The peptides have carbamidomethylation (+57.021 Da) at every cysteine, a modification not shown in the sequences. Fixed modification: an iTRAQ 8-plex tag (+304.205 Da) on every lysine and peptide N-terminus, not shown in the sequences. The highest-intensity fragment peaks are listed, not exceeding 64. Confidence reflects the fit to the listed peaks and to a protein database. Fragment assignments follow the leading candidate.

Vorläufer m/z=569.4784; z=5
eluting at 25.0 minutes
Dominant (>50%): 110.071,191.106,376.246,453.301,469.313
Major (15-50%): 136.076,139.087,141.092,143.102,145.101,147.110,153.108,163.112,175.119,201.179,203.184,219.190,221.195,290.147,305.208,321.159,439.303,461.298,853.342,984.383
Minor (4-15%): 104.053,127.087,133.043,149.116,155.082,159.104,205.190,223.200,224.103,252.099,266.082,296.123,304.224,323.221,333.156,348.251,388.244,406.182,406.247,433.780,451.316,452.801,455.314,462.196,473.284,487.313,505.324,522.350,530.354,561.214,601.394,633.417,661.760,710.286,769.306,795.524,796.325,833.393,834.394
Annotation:
m/z 175.119: y1+
m/z 290.147: y2+
m/z 462.196: y4+
m/z 796.325: y7+
m/z 853.342: y8+
m/z 984.383: y9+
m/z 561.214: y10++
m/z 661.760: y13++
m/z 710.286: y14++
m/z 376.246: b1+
m/z 453.301: b3++
m/z 348.251: a1+
m/z 252.099: int(PD[-18.0106]G)
m/z 104.053: immonium M
m/z 110.071: immonium H
m/z 136.076: immonium Y
Plausible peptides:
1. APKPD[-18.0106]GPGGGPGGSHMGGNYGDDR: outside chance
Observed mass: 2842.356 Da

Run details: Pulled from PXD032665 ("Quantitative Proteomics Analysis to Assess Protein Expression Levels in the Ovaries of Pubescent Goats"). This one is from Capra hircus. Conditions of this sample: strain: Anhui white goat; material: ovary; itraq mix: prepubertal and pubertal ovaries. Proteins were digested with trypsin. What were the spectra measured on? Q Exactive HF.